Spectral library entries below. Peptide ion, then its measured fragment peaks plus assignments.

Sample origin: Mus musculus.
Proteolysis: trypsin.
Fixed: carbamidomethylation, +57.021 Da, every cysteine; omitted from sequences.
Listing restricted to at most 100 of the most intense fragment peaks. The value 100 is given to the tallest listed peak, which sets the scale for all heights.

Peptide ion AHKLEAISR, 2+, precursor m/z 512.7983
101.07 ... 5%;
102.06 ... 8% [imm. E];
104.05 ... 4%;
110.07 ... 25% [imm. H];
112.09 ... 2% [imm. R-NH3];
115.09 ... 4%;
120.08 ... 5%;
129.10 ... 38%;
129.11 ... 4% [imm. R];
130.09 ... 12%;
136.08 ... 8%;
136.09 ... 6%;
138.07 ... 2%;
143.08 ... 3%;
147.11 ... 16%;
155.08 ... 2%;
157.10 ... 2%;
158.09 ... 5% [y1-NH3];
159.08 ... 3%;
165.11 ... 3%;
166.06 ... 15%;
169.10 ... 2%;
171.15 ... 3%;
175.12 ... 22% [y1];
181.06 ... 3%;
181.11 ... 24% [a2];
186.09 ... 2%;
192.08 ... 29%;
199.07 ... 6%;
199.14 ... 3%;
209.10 ... 97% [b2];
227.07 ... 2%;
240.13 ... 2%;
245.08 ... 5%;
245.12 ... 4% [y2-NH3];
246.16 ... 4%;
248.15 ... 2%;
252.10 ... 5%;
258.14 ... 4%;
262.15 ... 5% [y2];
263.07 ... 2%;
266.16 ... 13% [int(HK)];
270.11 ... 3%;
276.15 ... 3%;
298.10 ... 5%;
314.17 ... 2% [int(LEA)];
331.23 ... 3%;
337.20 ... 6% [b3];
375.23 ... 2% [y3];
400.24 ... 2% [y7-NH3^2];
407.24 ... 2%;
408.75 ... 8% [y7^2];
409.21 ... 2%;
410.22 ... 3%;
432.27 ... 3% [b4-H2O];
446.27 ... 14% [y4];
450.28 ... 6% [b4];
477.28 ... 33% [y8^2];
480.73 ... 6%;
482.28 ... 2%;
495.28 ... 19%;
503.73 ... 7%;
523.26 ... 4%;
524.26 ... 6%;
546.24 ... 3%;
547.24 ... 3%;
563.77 ... 3%;
575.31 ... 23% [y5];
576.31 ... 2%;
579.33 ... 2% [b5];
617.27 ... 4%;
618.27 ... 5%;
620.28 ... 4%;
621.28 ... 3%;
637.30 ... 6%;
638.31 ... 11%;
688.40 ... 75% [y6];
691.36 ... 3%;
692.32 ... 4%;
708.34 ... 3%;
709.34 ... 7%;
711.24 ... 3%;
720.32 ... 3%;
721.32 ... 5%;
737.36 ... 3%;
738.37 ... 4%;
748.31 ... 4%;
749.31 ... 10%;
779.38 ... 3%;
780.38 ... 7%;
799.47 ... 5% [y7-NH3];
816.49 ... 100% [y7];
825.38 ... 2%;
845.27 ... 2%;
849.36 ... 3%;
850.37 ... 5%;
878.35 ... 8%;
895.41 ... 5%;
896.39 ... 3%;
953.55 ... 2% [y8]
Probability correct: 99%

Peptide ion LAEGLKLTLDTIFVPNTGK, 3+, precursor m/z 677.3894
101.07 ... 3%;
102.06 ... 4% [imm. E];
104.05 ... 2%;
110.07 ... 6%;
120.08 ... 27% [imm. F];
129.10 ... 15% [y1-H2O];
130.09 ... 3% [y1-NH3];
136.08 ... 6%;
143.12 ... 2%;
147.11 ... 3% [y1];
157.13 ... 15% [a2];
159.09 ... 3%;
169.13 ... 2% [int(VP-CO)];
173.13 ... 3%;
175.12 ... 5%;
183.15 ... 4%;
185.13 ... 16% [b2];
185.15 ... 2%;
187.14 ... 8% [int(LT-CO)];
189.09 ... 2% [int(DT-CO)];
197.13 ... 2% [int(VP)];
199.07 ... 2% [int(DT-H2O)];
199.18 ... 3%;
200.14 ... 2%;
201.09 ... 2% [int(AE)];
201.12 ... 3%;
204.13 ... 2% [y2];
211.14 ... 3%;
212.10 ... 6% [int(PN)];
215.14 ... 4% [int(LT)];
217.08 ... 3% [int(DT)];
217.13 ... 3%;
219.15 ... 6% [int(FV-CO)];
227.17 ... 3%;
233.16 ... 3% [int(IF-CO)];
244.17 ... 2%;
245.13 ... 2%;
247.14 ... 3% [int(FV)];
258.64 ... 2% [y5^2];
261.16 ... 4% [int(IF)];
287.17 ... 2% [y3-H2O];
303.21 ... 3%;
305.18 ... 11% [y3];
312.16 ... 2% [int(TLD-H2O)];
313.15 ... 7% [int(PNT)];
330.17 ... 2% [int(TLD)];
370.17 ... 3% [int(PNTG)];
371.19 ... 3% [b4];
388.18 ... 3%;
419.22 ... 4% [y4];
456.28 ... 3% [a5];
480.26 ... 2% [y9-NH3^2];
484.28 ... 4% [b5];
498.26 ... 7% [y5-H2O];
499.25 ... 5% [y5-NH3];
516.28 ... 100% [y5];
523.33 ... 2%;
527.81 ... 2% [b10^2];
569.33 ... 5% [b11-H2O^2];
571.35 ... 2%;
578.34 ... 8% [b11^2];
589.37 ... 2%;
611.88 ... 3%;
612.38 ... 4% [b6];
615.35 ... 18% [y6];
654.38 ... 3%;
660.34 ... 2%;
672.39 ... 3%;
695.41 ... 2%;
725.46 ... 5% [b7];
741.45 ... 2%;
755.46 ... 2%;
762.41 ... 40% [y7];
762.57 ... 2%;
774.95 ... 3%;
775.45 ... 5%;
785.47 ... 2%;
795.42 ... 2%;
808.49 ... 3% [b8-H2O];
824.48 ... 2%;
826.50 ... 6% [b8];
870.49 ... 2%;
875.50 ... 6% [y8];
881.44 ... 2%;
882.44 ... 2%;
921.58 ... 2% [b9-H2O];
939.59 ... 3% [b9];
941.53 ... 2%;
953.52 ... 3%;
971.54 ... 3%;
976.53 ... 2% [y9];
1024.57 ... 2%;
1042.57 ... 3%;
1054.61 ... 7% [b10];
1091.58 ... 2% [y10];
1111.64 ... 2%;
1119.63 ... 2%;
1137.65 ... 12% [b11-H2O];
1155.66 ... 12% [b11];
1268.75 ... 2% [b12]
Probability correct: 99%